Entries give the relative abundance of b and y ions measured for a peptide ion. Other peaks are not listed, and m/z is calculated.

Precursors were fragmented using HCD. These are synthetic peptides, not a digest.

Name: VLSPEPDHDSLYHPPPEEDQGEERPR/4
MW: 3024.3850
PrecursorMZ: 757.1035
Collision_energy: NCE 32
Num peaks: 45
175.119 4 y1
213.160 24 b2
214.640 2 y3²⁺
272.172 5 y2
279.161 4 y4²⁺
300.192 6 b3
428.273 3 y3
436.223 22 y7²⁺
447.872 5 y11³⁺
480.223 13 y12³⁺
493.736 3 y8²⁺
512.574 24 y13³⁺
526.287 1 b5
557.315 4 y4
558.257 6 y9²⁺
622.779 1 y10²⁺
671.305 21 y11²⁺
679.320 2 y17³⁺
719.831 39 y12²⁺
743.379 2 y6
745.849 1 b13²⁺
763.349 9 y19³⁺
768.358 100 y13²⁺
801.691 3 y20³⁺
834.042 35 y21³⁺
836.887 10 y14²⁺
871.438 12 y7
877.057 2 y22³⁺
909.407 9 y23³⁺
918.419 5 y15²⁺
938.418 7 y24³⁺
974.961 2 y16²⁺
986.465 2 y8
1018.477 7 y17²⁺
1075.990 4 y18²⁺
1077.485 2 b10
1115.508 2 y9
1144.520 3 y19²⁺
1202.033 2 y20²⁺
1250.560 5 y21²⁺
1315.081 1 y22²⁺
1341.603 3 y11
1353.632 4 b12
1490.691 2 b13
1535.708 3 y13

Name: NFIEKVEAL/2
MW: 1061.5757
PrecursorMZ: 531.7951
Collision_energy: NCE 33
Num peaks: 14
132.102 88 y1
203.139 41 y2
262.119 91 b2
332.182 4 y3
375.203 38 b3
401.239 6 y7²⁺
431.250 6 y4
504.245 10 b4
559.345 41 y5
688.388 100 y6
731.409 13 b6
801.472 77 y7
860.451 19 b7
931.488 10 b8

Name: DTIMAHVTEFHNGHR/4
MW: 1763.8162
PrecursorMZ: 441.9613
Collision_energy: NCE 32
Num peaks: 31
175.119 43 y1
217.082 37 b2
242.125 2 y4²⁺
310.654 36 y5²⁺
330.166 4 b3
369.199 37 y3
384.188 39 y6²⁺
384.689 14 b7²⁺
411.867 100 y10³⁺
435.546 53 y11³⁺
448.710 12 y7²⁺
466.215 13 b12³⁺
479.226 78 y12³⁺
483.242 99 y4
499.234 62 y8²⁺
499.734 27 b9²⁺
516.921 29 y13³⁺
532.244 2 b5
548.768 72 y9²⁺
550.604 1 y14³⁺
617.297 47 y10²⁺
620.301 33 y5
652.816 43 y11²⁺
669.302 8 b6
718.336 20 y12²⁺
767.370 20 y6
768.371 8 b7
896.412 12 y7
997.460 42 y8
998.461 20 b9
1096.528 20 y9